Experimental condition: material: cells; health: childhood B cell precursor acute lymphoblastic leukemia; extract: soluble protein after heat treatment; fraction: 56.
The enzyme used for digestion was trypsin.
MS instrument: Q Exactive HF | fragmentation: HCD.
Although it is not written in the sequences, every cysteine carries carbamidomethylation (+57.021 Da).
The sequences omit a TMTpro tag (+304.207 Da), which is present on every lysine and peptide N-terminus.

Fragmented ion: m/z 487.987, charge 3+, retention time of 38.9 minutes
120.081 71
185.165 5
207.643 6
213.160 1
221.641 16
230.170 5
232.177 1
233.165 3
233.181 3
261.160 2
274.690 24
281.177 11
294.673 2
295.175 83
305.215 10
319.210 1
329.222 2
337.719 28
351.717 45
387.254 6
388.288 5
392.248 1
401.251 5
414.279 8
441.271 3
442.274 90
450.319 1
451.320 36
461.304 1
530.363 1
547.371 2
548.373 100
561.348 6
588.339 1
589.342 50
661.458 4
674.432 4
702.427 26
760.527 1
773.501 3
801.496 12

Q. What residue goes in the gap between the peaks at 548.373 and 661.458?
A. The spacing of 113.085 matches leucine or isoleucine (L/I), whose residue mass is 113.084.

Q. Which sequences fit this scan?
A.
- HFLVIPK 0.98

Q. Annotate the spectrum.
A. y2 = 548.373 | b1 = 442.274 | b2 2+ = 295.175 | F immonium = 120.081 | b2 = 589.342 | b3 2+ = 351.717 | y1 = 451.320 | b3 = 702.427 | y2 2+ = 274.690 | b1 2+ = 221.641 | b4 = 801.496 | tag ion = 305.215 | a1 = 414.279 | a2 = 561.348 | b4 2+ = 401.251 | internal LV-CO = 185.165 | y3 = 661.458 | a3 = 674.432 | a4 = 773.501 | internal FL-CO = 233.165 | internal FL = 261.160 | internal LV = 213.160 | b4-H2O 2+ = 392.248 | y4 = 760.527 | y2-H2O = 530.363

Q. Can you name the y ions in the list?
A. y1, y2, y3 and y4.